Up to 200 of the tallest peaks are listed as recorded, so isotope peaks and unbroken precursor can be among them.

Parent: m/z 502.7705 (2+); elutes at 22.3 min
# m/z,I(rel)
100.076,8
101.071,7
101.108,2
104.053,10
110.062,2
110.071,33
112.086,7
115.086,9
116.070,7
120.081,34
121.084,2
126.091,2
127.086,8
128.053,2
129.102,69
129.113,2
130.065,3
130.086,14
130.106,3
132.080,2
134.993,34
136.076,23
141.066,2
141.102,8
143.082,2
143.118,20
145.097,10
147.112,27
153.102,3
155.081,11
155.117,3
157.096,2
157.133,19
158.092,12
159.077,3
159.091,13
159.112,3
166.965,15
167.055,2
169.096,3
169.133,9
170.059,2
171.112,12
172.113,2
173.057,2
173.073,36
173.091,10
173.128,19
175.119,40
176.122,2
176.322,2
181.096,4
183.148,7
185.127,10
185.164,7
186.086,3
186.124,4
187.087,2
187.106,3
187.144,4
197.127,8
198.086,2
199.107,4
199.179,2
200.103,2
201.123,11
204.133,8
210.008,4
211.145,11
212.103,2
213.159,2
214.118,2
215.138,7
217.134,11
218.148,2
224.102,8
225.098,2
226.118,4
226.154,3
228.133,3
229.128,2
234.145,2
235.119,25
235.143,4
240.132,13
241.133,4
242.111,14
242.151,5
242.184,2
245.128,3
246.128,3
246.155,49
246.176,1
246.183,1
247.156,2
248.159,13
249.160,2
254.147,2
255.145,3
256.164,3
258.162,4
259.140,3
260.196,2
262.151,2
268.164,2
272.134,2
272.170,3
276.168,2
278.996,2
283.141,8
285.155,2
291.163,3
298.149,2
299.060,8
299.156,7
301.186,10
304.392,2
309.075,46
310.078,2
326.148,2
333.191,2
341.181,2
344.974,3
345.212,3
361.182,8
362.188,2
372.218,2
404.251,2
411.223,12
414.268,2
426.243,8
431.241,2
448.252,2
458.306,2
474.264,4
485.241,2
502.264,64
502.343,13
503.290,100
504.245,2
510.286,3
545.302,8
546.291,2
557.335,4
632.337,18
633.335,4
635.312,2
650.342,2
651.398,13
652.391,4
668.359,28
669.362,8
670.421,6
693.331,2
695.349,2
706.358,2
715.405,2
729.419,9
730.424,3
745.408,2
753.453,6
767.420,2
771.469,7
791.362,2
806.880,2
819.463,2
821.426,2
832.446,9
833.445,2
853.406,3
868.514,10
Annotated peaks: 175.119: y1; 246.155: y2; 361.182: y3; 474.264: y4; 545.302: y5; 632.337: y6; 832.446: y8; 173.091: b2; 158.092: y1-NH3; 229.128: y2-NH3; 155.081: b2-H2O; 242.111: b3-H2O; 145.097: a2; 112.086: Imm-R-NH3; 129.113: Imm-R; 176.122: y1 M+1; 247.156: y2 M+1; 362.188: y3 M+1; 633.335: y6 M+1; 833.445: y8 M+1
Match: ATSLSALDAR (99%)
PTMs: none
Formula: C41H73N13O16
Precursor error: -3.4 ppm
Explained intensity: 15%
Backbone bonds with an ion: 7 of 9
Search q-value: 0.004
Measured neutral mass: 1003.526 Da

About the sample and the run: Taxon: Prorocentrum donghaiense. The sample: material: cells (field phytoplankton); setting: coastal sea, dinoflagellate bloom area; extract: tryptic peptides, high-pH reversed-phase fraction. Proteolysis was carried out with trypsin. Fragmentation: HCD; instrument: Q Exactive HF.